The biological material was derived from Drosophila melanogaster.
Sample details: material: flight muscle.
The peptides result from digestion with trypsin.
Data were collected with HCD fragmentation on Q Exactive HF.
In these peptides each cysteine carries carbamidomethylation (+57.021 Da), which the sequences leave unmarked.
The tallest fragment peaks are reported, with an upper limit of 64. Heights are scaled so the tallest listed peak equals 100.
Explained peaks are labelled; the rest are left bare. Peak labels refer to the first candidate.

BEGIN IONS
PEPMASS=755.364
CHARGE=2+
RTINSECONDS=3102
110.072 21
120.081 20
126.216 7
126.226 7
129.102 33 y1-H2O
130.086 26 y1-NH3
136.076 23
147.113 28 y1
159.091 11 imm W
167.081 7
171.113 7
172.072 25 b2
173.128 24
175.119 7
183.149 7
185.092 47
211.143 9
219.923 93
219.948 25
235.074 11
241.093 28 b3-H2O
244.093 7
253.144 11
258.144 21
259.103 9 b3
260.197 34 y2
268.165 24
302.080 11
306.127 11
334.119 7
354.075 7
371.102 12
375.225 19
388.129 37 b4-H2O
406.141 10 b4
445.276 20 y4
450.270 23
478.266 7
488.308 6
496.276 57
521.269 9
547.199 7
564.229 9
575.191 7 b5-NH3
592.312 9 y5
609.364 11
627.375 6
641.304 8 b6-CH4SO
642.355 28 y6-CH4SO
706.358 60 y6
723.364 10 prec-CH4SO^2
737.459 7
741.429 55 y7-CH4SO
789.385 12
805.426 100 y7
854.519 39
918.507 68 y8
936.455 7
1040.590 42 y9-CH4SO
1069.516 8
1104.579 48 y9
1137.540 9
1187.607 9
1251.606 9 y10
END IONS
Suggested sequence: NGSM[+15.9949]WIVNM[+15.9949]GQLK
How sure: firm
PTMs: oxidation on M4 and oxidation on M9
Chemical formula: C64H104N18O20S2
Share of listed intensity explained: 51%
Bonds covered: 10 of 12
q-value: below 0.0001
Taxon: Drosophila melanogaster
Measured neutral mass: 1508.713 Da
Order taken from the database: N1-G2, G10-Q11